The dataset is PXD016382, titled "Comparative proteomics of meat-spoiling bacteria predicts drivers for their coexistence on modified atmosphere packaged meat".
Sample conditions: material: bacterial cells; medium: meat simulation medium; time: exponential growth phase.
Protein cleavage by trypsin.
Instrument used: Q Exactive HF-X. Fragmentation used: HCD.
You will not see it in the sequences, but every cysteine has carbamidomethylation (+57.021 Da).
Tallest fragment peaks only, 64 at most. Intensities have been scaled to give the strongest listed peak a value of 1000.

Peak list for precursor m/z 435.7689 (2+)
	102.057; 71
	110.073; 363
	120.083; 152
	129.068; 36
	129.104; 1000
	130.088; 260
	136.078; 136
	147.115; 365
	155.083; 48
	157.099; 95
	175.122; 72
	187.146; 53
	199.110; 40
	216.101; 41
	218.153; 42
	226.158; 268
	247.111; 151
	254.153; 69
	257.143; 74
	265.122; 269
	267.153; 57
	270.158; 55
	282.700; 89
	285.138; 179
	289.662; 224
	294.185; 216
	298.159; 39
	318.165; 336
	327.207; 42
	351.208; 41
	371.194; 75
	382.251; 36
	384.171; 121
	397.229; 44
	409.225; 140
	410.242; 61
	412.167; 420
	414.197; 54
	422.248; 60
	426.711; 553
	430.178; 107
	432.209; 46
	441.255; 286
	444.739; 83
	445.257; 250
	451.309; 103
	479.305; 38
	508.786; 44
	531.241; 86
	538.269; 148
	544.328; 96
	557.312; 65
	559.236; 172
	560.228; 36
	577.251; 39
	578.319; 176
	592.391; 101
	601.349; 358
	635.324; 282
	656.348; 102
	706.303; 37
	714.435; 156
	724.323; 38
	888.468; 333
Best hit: GVLGVGVNR - near certain, 99%
Formula: C37H67N13O11 | Calculated mass: 869.5083 Da | Bonds covered: 5 of 8 | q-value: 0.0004 | Stretches of unproven order: G1-V2, G6-N8
Ion assignments: 129.104 is a2 | 157.099 is b2 | 175.122 is y1 | 327.207 is b4 | 445.257 is y4 | 544.328 is y5 | 601.349 is y6 | 714.435 is y7